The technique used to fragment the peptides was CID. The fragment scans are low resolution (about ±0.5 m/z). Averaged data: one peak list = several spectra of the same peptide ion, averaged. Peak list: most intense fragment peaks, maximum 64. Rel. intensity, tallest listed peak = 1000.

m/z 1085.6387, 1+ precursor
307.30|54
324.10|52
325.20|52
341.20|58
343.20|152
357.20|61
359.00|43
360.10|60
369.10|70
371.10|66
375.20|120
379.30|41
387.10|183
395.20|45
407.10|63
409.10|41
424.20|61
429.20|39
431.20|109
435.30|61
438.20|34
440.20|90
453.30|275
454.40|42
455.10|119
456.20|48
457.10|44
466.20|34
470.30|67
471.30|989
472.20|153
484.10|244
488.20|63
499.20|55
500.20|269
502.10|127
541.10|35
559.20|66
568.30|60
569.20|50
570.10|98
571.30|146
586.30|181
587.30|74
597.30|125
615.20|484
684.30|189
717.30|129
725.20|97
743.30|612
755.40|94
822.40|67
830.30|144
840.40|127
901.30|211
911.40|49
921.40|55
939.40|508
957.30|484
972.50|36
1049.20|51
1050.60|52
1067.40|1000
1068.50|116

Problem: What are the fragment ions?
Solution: 343.20 is y3 | 453.30 is y4-H2O | 454.40 is y4-H2O isotope | 471.30 is y4 | 500.20 is b5 | 586.30 is y5 | 587.30 is y5 isotope | 597.30 is b6-H2O | 615.20 is b6 | 717.30 is y6 | 743.30 is b7 | 822.40 is b8-H2O | 830.30 is y7 | 840.40 is b8 | 901.30 is y8 | 921.40 is b9-H2O | 939.40 is b9 | 972.50 is y9 | 1067.40 is precursor-H2O

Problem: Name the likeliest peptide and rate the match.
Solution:
- IAALMDKPVK | 99%